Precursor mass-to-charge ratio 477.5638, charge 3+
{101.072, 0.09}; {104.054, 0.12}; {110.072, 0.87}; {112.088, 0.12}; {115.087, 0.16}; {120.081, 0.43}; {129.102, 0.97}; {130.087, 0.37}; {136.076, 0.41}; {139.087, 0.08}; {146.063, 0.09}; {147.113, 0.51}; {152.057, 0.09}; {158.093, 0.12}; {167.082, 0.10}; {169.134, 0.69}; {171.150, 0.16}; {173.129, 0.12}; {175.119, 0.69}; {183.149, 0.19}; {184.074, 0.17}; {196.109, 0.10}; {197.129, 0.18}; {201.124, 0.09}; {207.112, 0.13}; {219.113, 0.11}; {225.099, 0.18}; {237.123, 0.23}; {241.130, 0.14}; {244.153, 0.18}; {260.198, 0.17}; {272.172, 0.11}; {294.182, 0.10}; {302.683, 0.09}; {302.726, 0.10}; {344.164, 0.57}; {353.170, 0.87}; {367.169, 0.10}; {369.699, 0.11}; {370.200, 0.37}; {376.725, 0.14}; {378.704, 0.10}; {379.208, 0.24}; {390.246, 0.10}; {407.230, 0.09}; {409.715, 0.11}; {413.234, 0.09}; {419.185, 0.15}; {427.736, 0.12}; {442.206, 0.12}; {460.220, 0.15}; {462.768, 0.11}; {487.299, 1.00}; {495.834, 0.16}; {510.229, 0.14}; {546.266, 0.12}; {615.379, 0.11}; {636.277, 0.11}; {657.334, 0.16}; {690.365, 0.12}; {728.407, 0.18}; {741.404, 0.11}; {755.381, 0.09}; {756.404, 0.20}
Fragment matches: 175.119: y1 | 390.246: y3 | 487.299: y4 | 244.153: y4(2+) | 225.099: b2 | 510.229: b5 | 158.093: y1-NH3 | 636.277: b7-H3PO4 | 367.169: b8-H3PO4(2+) | 110.072: H immonium | 112.088: R-NH3 immonium
Potential peptides:
  HSVADGS[+79.9663]PIPSKR (prob. 98%)
Molecular formula: C57H96N19O22P
Error: -1.3 ppm
Bond coverage: 5 of 12
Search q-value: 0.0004
Species: Neurospora crassa
Neutral mass: 1429.670 Da

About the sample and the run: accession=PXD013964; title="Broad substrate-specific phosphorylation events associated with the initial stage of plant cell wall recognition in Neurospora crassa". Taxonomy: Neurospora crassa. Sample details: strain: FGSC 2489; genotype: wild type; medium: Vogel's salts, pre-grown on 2% sucrose; treatment: glucomannodextrins; dose: 2 mM; time: 2 minute; extract: IMAC phosphopeptide enrichment. For digestion, trypsin was used. The mass spectrometer was Q Exactive.